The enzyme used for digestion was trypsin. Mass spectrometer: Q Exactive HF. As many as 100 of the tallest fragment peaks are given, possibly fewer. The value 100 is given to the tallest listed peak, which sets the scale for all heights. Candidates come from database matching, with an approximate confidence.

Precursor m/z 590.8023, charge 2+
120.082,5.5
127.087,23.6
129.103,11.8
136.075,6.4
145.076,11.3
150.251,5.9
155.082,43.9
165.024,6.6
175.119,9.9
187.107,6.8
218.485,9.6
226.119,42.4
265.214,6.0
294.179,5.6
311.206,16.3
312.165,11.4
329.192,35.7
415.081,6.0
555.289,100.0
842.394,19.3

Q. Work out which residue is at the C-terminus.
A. R, arginine.

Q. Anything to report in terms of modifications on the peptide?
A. None.

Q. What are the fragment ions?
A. y1 175.119, y3 329.192, y5 555.289, y8 842.394, b2 155.082, b3 226.119, y3-NH3 312.165, a2 127.087

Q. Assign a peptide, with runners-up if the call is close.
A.
- GPAITADPEPGR - firm, 99%

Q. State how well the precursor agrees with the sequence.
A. theoretical_mz=590.8015; error=+1.4 ppm.

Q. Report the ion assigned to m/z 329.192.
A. At m/z 329.192: y3, corresponding to the last 3 residues (PGR), charge 1+.

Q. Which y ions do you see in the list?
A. y1, y3, y5 and y8.

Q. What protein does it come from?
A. UNC93-like protein C922.05c (IFM46972_05508, A0A8H3NYE7, Aspergillus udagawae), residues 16 to 27 (other genes whose proteins hold it: 6).